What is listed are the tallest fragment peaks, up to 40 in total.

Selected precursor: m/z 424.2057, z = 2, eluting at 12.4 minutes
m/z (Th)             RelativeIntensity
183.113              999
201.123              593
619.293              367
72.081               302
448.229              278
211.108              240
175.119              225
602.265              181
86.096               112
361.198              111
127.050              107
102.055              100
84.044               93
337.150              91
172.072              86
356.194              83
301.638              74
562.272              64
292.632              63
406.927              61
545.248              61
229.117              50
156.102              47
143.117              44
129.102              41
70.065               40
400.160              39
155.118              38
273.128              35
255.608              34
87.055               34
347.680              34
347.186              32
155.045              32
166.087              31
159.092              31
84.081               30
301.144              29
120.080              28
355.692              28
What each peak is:
175.12,y1
361.20,y2
448.23,y3
562.27,y4
619.29,y5
229.12,b2
545.25,y4-NH3
273.13,y4-NH3 2+
602.27,y5-NH3
301.14,y5-H2O 2+
301.64,y5-NH3 2+
211.11,b2-H2O
102.06,a1
201.12,a2
172.07,int(GN)
72.08,immonium V
84.04,immonium E-H2O
87.06,immonium N
159.09,immonium W
Rank 1: EVGNSWR
Estimated probability: 99%
PTMs: none | Theoretical neutral mass: 846.3984 Da | Precursor mass error: -1.8 ppm | Cleavages seen: 5 of 6 | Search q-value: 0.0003 | Residues the ladder does not order: E1-V2

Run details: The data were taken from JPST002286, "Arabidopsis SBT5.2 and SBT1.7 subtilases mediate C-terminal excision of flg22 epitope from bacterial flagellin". Sample conditions: organism: Arabidopsis thaliana; strain: Columbia; material: native 2D gel piece of submerged culture medium; genotype: wild type; medium: B5 liquid medium with 1% sucrose; extract: in-gel Lys-C/trypsin digest. Cleaved with trypsin. Acquisition details: instrument Q Exactive, fragmentation HCD.